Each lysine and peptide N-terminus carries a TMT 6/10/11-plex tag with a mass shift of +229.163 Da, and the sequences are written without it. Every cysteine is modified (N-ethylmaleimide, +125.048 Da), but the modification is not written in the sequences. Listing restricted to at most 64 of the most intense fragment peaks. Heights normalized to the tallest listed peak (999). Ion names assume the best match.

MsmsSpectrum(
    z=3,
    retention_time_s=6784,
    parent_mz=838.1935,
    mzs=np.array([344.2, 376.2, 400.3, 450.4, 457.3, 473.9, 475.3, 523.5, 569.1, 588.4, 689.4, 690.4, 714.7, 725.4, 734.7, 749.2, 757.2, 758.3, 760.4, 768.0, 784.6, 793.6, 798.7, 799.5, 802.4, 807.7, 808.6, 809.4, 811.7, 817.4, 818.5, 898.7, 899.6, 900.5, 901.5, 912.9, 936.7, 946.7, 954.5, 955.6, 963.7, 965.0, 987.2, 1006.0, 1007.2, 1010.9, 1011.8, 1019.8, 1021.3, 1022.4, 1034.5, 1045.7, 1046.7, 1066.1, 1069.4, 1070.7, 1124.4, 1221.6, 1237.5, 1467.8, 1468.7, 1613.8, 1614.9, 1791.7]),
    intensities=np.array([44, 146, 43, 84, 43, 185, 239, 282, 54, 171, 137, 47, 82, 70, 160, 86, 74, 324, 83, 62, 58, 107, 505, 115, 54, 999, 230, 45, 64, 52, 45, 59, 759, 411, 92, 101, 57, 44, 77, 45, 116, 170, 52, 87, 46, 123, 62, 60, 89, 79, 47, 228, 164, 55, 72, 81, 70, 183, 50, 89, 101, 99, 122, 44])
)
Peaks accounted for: y1 +K 376.2, y2 +V 475.3, y3 +I 588.4, y4 +T 689.4, y5 +L 802.4, y6 +P 899.6, y6++ 450.4, y11 1467.8, y11++ 734.7, y15++ 963.7, b3++ +KIV 400.3, b4 +F 946.7, b4++ 473.9, b5 +V 1045.7, b5++ 523.5, b8++ +PGC 714.7, b9++ +S 758.3, b10 +V 1613.8, b10++ 807.7, b12++ +PL 912.9, b14++ +TI 1019.8, y2-H2O 457.3, y5-H2O 784.6, y11-H2O++ 725.4, b9-H2O++ 749.2, b10-H2O++ 798.7, b14-H2O++ or b14-NH3++ 1010.9, y4 isotope 690.4, y6 isotope 900.5, b5 isotope 1046.7, y11 isotope 1468.7, b10 isotope 1614.9
Proposed peptide: KIVFVPGCSVPLTIVK (confidence 99%)
Molecular formula: C111[13C]12H205N22[15N]3O27S
Backbone bonds with an ion: 12 of 15
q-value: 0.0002
Species: Mus musculus

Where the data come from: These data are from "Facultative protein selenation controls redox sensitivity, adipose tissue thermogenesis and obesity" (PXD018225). The sample under study is from Mus musculus. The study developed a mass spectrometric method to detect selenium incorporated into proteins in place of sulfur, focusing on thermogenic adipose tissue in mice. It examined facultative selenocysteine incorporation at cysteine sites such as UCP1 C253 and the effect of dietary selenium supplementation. Peptides were produced with trypsin as the protease. Note that the data were acquired on LTQ Orbitrap Velos with CID fragmentation. Expect fragment mass errors of up to 0.5 m/z.